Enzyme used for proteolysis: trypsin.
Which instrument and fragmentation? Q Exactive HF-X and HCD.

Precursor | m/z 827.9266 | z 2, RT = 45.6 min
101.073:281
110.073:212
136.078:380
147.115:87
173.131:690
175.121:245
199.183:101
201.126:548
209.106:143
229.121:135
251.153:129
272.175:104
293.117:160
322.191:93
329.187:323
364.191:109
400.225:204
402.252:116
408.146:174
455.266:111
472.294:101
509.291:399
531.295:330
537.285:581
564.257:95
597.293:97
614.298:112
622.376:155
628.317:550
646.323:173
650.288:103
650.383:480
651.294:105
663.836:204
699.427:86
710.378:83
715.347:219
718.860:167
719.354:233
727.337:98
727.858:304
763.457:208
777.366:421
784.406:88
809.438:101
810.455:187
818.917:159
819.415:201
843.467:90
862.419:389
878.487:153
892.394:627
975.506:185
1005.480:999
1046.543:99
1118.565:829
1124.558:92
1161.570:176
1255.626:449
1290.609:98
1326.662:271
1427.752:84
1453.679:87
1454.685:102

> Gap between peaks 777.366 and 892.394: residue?
With a residue mass of 115.027, aspartate (D) matches the gap of 115.028.

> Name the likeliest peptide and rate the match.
{"SLQAHLIDMDEVQR": "99%"}

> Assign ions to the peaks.
175.121 [y1] | 402.252 [y3] | 531.295 [y4] | 646.323 [y5] | 777.366 [y6] | 892.394 [y7] | 1005.480 [y8] | 1118.565 [y9] | 1255.626 [y10] | 628.317 [y10 2+] | 1326.662 [y11] | 663.836 [y11 2+] | 784.406 [y13 2+] | 201.126 [b2] | 329.187 [b3] | 400.225 [b4] | 537.285 [b5] | 763.457 [b7] | 878.487 [b8] | 1124.558 [b10] | 718.860 [y12-H2O 2+] | 719.354 [y12-NH3 2+] | 173.131 [a2] | 509.291 [a5] | 818.917 [precursor-H2O 2+] | 819.415 [precursor-NH3 2+] | 209.106 [internal AH] | 229.121 [internal ID] | 251.153 [internal HL] | 322.191 [internal AHL] | 101.073 [immonium Q] | 110.073 [immonium H]
Another precursor seems to contribute: SIYEDALFTSENHK (2+, m/z 827.40): 147.115 [y1] | 364.191 [b3] | 614.298 [y5] | 715.347 [y6] | 862.419 [y7] | 975.506 [y8] | 1046.543 [y9] | 1161.570 [y10] | 1290.609 [y11] | 1453.679 [y12]